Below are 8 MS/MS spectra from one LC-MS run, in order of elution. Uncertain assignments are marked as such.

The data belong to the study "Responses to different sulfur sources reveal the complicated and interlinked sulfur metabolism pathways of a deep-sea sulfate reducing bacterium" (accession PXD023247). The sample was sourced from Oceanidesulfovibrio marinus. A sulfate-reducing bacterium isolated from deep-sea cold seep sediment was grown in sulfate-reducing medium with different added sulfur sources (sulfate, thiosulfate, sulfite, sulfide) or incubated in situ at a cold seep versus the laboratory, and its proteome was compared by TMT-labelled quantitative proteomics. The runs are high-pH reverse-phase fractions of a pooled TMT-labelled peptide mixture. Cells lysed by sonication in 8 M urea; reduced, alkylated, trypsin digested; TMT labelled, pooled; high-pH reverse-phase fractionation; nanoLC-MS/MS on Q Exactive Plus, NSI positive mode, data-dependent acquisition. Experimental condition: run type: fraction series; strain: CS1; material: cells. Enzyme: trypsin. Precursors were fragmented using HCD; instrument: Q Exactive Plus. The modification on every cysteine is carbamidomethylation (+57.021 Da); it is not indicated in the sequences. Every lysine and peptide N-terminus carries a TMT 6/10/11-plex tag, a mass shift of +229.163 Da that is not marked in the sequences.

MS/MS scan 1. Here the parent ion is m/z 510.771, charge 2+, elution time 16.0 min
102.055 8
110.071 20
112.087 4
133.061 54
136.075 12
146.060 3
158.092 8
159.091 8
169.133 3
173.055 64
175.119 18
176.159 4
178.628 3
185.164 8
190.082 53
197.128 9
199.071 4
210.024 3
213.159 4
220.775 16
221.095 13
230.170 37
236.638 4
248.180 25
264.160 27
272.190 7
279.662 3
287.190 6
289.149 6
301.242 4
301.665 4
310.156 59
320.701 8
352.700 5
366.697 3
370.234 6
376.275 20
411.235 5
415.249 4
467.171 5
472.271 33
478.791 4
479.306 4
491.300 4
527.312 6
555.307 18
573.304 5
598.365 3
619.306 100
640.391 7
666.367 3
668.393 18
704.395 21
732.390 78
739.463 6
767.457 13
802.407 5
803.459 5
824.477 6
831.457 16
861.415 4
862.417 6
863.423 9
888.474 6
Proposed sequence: GQGM[Oxidation]LVGN
Confidence in the match: almost certain, 99%
Alternatives: -
Peak assignments:
619.306 → b4
732.390 → b5
173.055 → y2-NH3
133.061 → y1
190.082 → y2
230.170 → cleaved tag
472.271 → b3
704.395 → a5
668.393 → b5-CH4SO
555.307 → b4-CH4SO
831.457 → b6
767.457 → b6-CH4SO
185.164 → internal LV-CO
289.149 → y3
824.477 → b7-CH4SO
287.190 → b1
888.474 → b7
803.459 → a6
415.249 → b2
213.159 → internal LV

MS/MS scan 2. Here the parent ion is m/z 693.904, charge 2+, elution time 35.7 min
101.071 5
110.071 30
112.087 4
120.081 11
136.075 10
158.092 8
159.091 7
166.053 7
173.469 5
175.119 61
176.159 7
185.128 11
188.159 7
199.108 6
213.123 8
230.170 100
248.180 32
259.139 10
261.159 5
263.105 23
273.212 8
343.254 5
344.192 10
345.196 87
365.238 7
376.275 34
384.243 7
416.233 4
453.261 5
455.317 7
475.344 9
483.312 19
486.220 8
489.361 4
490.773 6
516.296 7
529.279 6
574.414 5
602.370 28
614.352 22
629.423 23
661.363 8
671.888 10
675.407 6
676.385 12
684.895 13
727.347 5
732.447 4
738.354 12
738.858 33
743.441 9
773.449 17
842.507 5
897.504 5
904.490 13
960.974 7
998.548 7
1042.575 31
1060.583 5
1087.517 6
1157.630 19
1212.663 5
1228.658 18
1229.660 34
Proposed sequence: PGVMPSVTITR
Confidence in the match: almost certain, 99%
Alternatives: -
Peak assignments:
230.170 → cleaved tag
175.119 → y1
1042.575 → y10-H2O
614.352 → b4
483.312 → b3
773.449 → y7
904.490 → y8
684.895 → precursor-H2O 2+
259.139 → y2-NH3
158.092 → y1-NH3
998.548 → b8
455.317 → a3
384.243 → b2
897.504 → b7
1060.583 → y10
112.087 → imm R-NH3

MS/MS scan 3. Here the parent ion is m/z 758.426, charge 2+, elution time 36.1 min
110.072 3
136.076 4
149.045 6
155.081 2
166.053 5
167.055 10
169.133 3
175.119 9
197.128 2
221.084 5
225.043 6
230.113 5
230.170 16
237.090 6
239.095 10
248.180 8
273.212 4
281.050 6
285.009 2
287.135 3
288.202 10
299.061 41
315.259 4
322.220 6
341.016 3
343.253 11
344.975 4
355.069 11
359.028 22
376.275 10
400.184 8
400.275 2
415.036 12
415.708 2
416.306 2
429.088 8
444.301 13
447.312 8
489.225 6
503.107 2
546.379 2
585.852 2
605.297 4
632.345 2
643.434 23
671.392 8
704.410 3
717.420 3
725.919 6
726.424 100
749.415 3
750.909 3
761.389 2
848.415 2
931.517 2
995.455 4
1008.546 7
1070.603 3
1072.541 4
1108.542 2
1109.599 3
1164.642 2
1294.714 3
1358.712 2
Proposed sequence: LTPM[Oxidation]GPGISELR
Confidence in the match: about even, 40%
Alternatives: -
Peak assignments:
726.424 → precursor-CH4SO 2+
230.170 → cleaved tag
444.301 → b2
343.253 → b1
288.202 → y2
175.119 → y1
1008.546 → y10-CH4SO
1072.541 → y10
315.259 → a1
749.415 → precursor-H2O 2+
1109.599 → y11-CH4SO
416.306 → a2
1164.642 → b10-CH4SO

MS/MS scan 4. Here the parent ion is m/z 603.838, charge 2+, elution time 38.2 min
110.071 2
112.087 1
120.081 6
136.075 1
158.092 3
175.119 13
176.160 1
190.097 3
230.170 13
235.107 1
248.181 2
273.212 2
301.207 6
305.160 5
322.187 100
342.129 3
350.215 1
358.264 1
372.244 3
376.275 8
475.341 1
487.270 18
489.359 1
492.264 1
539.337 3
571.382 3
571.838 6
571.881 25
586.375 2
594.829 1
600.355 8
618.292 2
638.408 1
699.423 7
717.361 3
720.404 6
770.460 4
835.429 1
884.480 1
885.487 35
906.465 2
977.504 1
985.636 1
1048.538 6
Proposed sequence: AADLVADFR
Confidence in the match: almost certain, 99%
Alternatives: -
Peak assignments:
322.187 → y2
885.487 → b7
487.270 → b3
230.170 → cleaved tag
175.119 → y1
600.355 → b4
699.423 → b5
301.207 → b1
120.081 → imm F
720.404 → y6
305.160 → y2-NH3
770.460 → b6
158.092 → y1-NH3
372.244 → b2
273.212 → a1
906.465 → y8
112.087 → imm R-NH3
594.829 → precursor-H2O 2+
835.429 → y7

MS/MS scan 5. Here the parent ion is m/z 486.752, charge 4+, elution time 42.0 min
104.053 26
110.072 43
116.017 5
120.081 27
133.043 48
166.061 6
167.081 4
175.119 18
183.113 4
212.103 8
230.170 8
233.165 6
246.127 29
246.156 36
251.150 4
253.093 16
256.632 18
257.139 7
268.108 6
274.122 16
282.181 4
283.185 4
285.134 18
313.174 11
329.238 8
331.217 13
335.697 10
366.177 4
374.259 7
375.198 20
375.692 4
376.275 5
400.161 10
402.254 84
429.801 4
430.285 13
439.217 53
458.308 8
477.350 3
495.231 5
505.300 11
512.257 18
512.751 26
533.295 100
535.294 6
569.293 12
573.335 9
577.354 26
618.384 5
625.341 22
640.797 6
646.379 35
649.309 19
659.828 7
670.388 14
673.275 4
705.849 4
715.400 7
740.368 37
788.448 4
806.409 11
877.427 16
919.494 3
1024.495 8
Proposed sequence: TAMLCLFHDLHEAR selected as M+1
Confidence in the match: almost certain, 99%
Alternatives: -
Peak assignments:
533.295 → b3
402.254 → b2
439.217 → y7 2+
133.043 → imm C(cam)
110.072 → imm H
740.368 → y6
246.156 → y2
646.379 → b4
246.127 → internal LC-CO
120.081 → imm F
512.751 → y8 2+
104.053 → imm M
625.341 → y5
375.198 → y3
649.309 → y10 2+
512.257 → y4
256.632 → y4 2+
175.119 → y1
285.134 → internal FH
253.093 → internal HD
274.122 → internal LC
877.427 → y7
331.217 → b1
569.293 → y9 2+
806.409 → b5
313.174 → y5 2+
505.300 → a3
400.161 → internal FHD
1024.495 → y8
230.170 → cleaved tag
659.828 → b9 2+
374.259 → a2
257.139 → internal FH-CO
640.797 → y10-NH3 2+
495.231 → y4-NH3
618.384 → a4
705.849 → y11 2+
366.177 → internal HDL
251.150 → internal LH
919.494 → b6

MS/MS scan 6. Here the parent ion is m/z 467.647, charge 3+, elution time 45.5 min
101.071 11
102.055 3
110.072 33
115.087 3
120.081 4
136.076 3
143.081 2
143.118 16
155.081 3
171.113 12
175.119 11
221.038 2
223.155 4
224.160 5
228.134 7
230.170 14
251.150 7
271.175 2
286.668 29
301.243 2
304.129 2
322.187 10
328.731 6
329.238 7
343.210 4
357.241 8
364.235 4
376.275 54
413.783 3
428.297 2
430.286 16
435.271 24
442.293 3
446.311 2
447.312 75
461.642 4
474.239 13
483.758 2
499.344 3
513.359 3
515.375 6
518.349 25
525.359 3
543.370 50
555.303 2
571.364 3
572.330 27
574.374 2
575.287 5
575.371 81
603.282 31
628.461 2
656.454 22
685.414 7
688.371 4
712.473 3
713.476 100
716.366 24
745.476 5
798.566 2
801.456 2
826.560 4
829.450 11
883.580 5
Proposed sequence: VTLIGIGAAK
Confidence in the match: almost certain, 99%
Alternatives: -
Peak assignments:
713.476 → b5
575.371 → y4
447.312 → y2
376.275 → y1
543.370 → b3
518.349 → y3
656.454 → b4
143.118 → internal IG-CO
430.286 → b2
230.170 → cleaved tag
171.113 → internal IG
329.238 → b1
228.134 → internal GIG
515.375 → a3
883.580 → b7
745.476 → y6
224.160 → y2 2+
826.560 → b6
461.642 → precursor-H2O 3+
525.359 → b3-H2O
115.087 → internal AA-CO
628.461 → a4
798.566 → a6
301.243 → a1
143.081 → internal AA

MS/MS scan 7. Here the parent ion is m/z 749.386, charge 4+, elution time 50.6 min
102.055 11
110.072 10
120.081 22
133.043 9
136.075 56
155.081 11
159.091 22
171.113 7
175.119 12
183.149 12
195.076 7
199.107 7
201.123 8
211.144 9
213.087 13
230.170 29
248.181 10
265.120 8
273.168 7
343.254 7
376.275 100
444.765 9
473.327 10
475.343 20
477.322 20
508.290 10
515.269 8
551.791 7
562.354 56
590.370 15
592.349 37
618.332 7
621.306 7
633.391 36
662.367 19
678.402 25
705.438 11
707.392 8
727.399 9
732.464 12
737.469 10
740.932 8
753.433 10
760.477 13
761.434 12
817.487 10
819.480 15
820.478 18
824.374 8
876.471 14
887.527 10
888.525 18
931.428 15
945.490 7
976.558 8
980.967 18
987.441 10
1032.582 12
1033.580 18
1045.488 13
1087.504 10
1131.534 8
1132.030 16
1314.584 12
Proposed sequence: LMPNM[Oxidation]DVWRPCDTVETAVAWK selected as M+1
Confidence in the match: about even, 45%
Alternatives: LM[Oxidation]PNMDVWRPCDTVETAVAWK selected as M+1 [less likely, 35%]; LMPNMDVW[Oxidation]RPCDTVETAVAWK selected as M+1 [less likely, 5%]
The peaks do not settle the modification site.
Peak assignments, taking the likeliest candidate:
376.275 → y1
562.354 → y2
633.391 → y3
230.170 → cleaved tag
159.091 → imm W
1033.580 → y7
980.967 → b14 2+
1132.030 → b17 2+ 13C
931.428 → b13 2+
1045.488 → b15 2+
732.464 → y4
102.055 → imm E
1087.504 → b16-NH3 2+
508.290 → y7-H2O 2+
133.043 → imm C(cam)
1131.534 → b17 2+
273.168 → y2-NH3 2+
343.254 → b1

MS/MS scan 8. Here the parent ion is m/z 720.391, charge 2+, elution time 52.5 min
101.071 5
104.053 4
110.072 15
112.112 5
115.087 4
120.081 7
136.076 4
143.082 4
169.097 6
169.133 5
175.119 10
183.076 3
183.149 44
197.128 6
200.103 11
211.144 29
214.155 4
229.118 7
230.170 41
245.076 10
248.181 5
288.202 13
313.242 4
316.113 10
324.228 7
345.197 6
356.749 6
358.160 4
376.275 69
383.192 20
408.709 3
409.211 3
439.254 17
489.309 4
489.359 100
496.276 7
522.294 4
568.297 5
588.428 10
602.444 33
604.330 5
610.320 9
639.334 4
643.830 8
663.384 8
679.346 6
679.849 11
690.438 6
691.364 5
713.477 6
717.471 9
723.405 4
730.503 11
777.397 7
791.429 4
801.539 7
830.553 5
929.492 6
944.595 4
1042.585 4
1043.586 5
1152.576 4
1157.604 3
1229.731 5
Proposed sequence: N[Deamidated]IFGDFVEIR
Confidence in the match: less likely, 30%
Alternatives: -
Peak assignments:
230.170 → cleaved tag
288.202 → y2
175.119 → y1
663.384 → y5
777.397 → b5
120.081 → imm F
345.197 → b1
1152.576 → b8
409.211 → y7-H2O 2+